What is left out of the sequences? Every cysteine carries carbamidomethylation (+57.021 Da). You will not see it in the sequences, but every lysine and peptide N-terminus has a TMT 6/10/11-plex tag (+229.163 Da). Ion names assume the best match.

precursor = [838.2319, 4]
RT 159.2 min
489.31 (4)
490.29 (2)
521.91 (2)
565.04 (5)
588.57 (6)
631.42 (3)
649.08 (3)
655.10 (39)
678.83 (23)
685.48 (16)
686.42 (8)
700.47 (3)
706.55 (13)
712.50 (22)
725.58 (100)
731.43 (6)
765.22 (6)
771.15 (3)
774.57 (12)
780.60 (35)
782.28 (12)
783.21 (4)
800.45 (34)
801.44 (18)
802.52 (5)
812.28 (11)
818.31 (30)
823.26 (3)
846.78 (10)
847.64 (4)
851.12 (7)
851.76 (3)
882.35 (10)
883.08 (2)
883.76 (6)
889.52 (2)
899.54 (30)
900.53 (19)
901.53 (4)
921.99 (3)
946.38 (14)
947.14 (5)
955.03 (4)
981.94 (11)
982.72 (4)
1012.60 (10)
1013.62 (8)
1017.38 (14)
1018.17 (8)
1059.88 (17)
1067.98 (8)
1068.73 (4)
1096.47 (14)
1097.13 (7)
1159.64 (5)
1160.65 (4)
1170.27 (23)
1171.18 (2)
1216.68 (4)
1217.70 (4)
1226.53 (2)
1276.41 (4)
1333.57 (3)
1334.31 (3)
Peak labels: 489.31: y4, 588.57: y5 +V, 685.48: y6 +P, 800.45: y7 +D, 899.54: y8 +V, 1012.60: y9 +I, 1159.64: y10 +F, 1216.68: y11 +G, 725.58: b12++, 782.28: b13++ +L, 846.78: b14++ +E, 882.35: b15++ +A, 946.38: b16++ +Q, 981.94: b17++ +A, 1017.38: b18++ +A, 1067.98: b19++ +T, 1096.47: b20++ +G, 1226.53: b22++ +FI, 1333.57: b24++ +VD, 686.42: y6 iso1, 801.44: y7 iso1, 900.53: y8 iso1, 1013.62: y9 iso1, 1160.65: y10 iso1
ID: IGLVRPGTALELLEAQAATGFIVDPVSNLR
Reliability: 0.99
Other possibilities: nothing close
Mods: only the fixed ones
Share of listed intensity explained: 51%
Bonds covered: 15 of 29
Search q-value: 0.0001
Protein match: Desmoplakin (DSP, P15924)
Residues: 2280-2309
Protein's organism: Homo sapiens
Measured neutral mass: 3348.898 Da
Stretches of unproven order: I1-L12, S27-R30

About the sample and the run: Sample species: Homo sapiens. Recorded for this sample: fraction: 5. Protease for the digest: trypsin. The instrument was Orbitrap Fusion Lumos, and the fragmentation method was CID. The fragment scans are low resolution (about ±0.5 m/z).